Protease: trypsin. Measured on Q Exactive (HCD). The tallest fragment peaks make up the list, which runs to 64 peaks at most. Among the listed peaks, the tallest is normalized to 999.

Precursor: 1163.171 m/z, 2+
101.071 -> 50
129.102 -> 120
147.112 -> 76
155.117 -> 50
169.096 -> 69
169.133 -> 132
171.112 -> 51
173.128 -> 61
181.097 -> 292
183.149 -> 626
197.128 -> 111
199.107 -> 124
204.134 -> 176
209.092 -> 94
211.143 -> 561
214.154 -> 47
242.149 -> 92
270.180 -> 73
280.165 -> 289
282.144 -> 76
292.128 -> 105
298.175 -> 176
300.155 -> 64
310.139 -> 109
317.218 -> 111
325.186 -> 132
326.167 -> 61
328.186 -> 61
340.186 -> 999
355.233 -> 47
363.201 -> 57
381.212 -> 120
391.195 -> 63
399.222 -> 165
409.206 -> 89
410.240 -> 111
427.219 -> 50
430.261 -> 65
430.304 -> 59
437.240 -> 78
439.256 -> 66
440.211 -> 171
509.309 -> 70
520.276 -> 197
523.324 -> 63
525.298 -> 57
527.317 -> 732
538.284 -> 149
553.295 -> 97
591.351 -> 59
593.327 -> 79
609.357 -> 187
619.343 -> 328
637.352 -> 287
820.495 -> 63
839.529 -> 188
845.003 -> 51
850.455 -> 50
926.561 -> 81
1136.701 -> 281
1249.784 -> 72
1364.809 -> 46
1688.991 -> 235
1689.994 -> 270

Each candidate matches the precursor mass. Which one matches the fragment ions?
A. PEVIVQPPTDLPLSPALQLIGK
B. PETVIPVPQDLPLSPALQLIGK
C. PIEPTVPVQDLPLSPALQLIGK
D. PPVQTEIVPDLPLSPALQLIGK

Which one? C, PIEPTVPVQDLPLSPALQLIGK. Count of matched b and y ions: 11 for A, 13 for B, 16 for C and 9 for D.

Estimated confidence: very high
Peak assignments:
  101.071 imm Q
  129.102 y1-H2O
  147.112 y1
  169.096 PA internal
  169.133 VP-CO internal
  171.112 IG internal
  181.097 PT-H2O internal
  183.149 a2
  197.128 VP internal
  199.107 PT internal
  204.134 y2
  211.143 b2
  214.154 LQ-CO internal
  242.149 LQ internal
  280.165 PTV-H2O internal
  298.175 PTV internal
  317.218 y3
  325.186 PVQ internal
  340.186 b3
  355.233 LQL internal
  410.240 PALQ internal
  427.219 EPTV internal
  430.304 y4
  437.240 b4
  439.256 DLPL internal
  440.211 PVQD internal
  520.276 b5-H2O
  523.324 PALQL internal
  538.284 b5
  553.295 PVQDL internal
  609.357 a6
  619.343 b6-H2O
  637.352 b6
  839.529 y8
  845.003 y16++
  926.561 y9
  1136.701 y11
  1249.784 y12
  1364.809 y13
  1688.991 y16
  1689.994 y16 M+1